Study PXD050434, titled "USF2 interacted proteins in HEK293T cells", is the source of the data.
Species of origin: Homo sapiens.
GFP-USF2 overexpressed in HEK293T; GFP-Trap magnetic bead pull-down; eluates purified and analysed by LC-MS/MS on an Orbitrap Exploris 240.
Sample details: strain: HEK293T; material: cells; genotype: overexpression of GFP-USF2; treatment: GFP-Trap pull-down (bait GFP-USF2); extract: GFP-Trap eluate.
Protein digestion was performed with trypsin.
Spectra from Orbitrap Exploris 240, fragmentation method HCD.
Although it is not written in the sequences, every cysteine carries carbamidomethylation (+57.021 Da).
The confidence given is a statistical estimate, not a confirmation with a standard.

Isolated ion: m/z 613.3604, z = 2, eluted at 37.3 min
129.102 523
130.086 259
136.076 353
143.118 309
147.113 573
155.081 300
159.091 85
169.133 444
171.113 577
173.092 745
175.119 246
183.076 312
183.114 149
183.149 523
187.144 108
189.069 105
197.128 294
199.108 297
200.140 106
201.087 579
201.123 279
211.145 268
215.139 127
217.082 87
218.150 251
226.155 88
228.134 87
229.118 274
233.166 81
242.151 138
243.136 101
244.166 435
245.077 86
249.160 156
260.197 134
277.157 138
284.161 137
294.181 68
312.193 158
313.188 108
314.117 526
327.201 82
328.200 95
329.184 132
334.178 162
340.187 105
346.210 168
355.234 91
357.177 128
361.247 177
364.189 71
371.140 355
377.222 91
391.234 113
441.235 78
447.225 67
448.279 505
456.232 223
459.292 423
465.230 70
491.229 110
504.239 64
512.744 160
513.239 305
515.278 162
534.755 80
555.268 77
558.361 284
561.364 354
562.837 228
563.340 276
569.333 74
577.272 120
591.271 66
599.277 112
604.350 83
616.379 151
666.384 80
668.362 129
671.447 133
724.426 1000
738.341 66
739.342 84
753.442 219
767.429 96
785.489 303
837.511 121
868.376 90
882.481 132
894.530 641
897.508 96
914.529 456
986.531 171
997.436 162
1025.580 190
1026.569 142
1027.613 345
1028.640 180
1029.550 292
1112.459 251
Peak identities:
- 147.11: y1
- 218.15: y2
- 346.21: y3
- 459.29: y4
- 558.36: y5
- 671.45: y6
- 785.49: y7
- 914.53: y8
- 1027.61: y9
- 562.84: y10(2+)
- 199.11: b2
- 312.19: b3
- 441.24: b4
- 668.36: b6
- 767.43: b7
- 129.10: y1-H2O
- 130.09: y1-NH3
- 200.14: y2-H2O
- 201.12: y2-NH3
- 328.20: y3-H2O
- 329.18: y3-NH3
- 897.51: y8-NH3
- 294.18: b3-H2O
- 171.11: a2
- 604.35: prec-H2O(2+)
- 313.19: int(LQA)
- 327.20: int(NLV)
- 340.19: int(PLE)
- 357.18: int(LEN)
- 666.38: int(PLENLV)
- 563.34: y10(2+)+i
Peptide matches: {"TPLENLVLQAK": 0.99}
Modifications: none | Precursor error: -1.3 ppm | Backbone bonds with an ion: 10 of 10 | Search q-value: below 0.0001 | Protein: ATP-dependent RNA helicase DHX30 (DHX30, Q7L2E3) | Neutral mass: 1224.706 Da | Order not fixed by the main ion series: none